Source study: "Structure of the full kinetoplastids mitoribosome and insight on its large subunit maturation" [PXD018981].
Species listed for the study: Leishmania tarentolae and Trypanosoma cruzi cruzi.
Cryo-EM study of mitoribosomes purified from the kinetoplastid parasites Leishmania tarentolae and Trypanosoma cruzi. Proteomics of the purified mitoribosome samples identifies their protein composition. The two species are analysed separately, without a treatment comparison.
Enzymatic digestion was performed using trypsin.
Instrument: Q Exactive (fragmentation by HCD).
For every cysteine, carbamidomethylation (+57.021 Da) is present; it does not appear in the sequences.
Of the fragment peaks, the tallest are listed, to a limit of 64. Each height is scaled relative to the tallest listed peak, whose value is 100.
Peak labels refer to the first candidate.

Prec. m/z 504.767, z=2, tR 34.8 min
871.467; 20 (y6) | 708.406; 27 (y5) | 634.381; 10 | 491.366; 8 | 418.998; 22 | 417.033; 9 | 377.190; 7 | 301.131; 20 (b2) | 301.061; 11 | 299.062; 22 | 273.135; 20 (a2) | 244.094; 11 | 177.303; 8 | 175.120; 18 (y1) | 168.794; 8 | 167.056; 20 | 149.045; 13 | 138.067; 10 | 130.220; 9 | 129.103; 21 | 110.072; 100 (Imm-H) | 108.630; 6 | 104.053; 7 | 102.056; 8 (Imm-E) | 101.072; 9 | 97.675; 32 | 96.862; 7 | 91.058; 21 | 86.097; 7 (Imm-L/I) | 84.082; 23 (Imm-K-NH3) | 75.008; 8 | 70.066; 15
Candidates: {"HYYELKR": "probable, 95%"}
Molecular formula: C47H69N13O12
Explained intensity: 46%
Cleavages seen: 3 of 6
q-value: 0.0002
Organism: Leishmania tarentolae
Precursor neutral mass: 1007.519 Da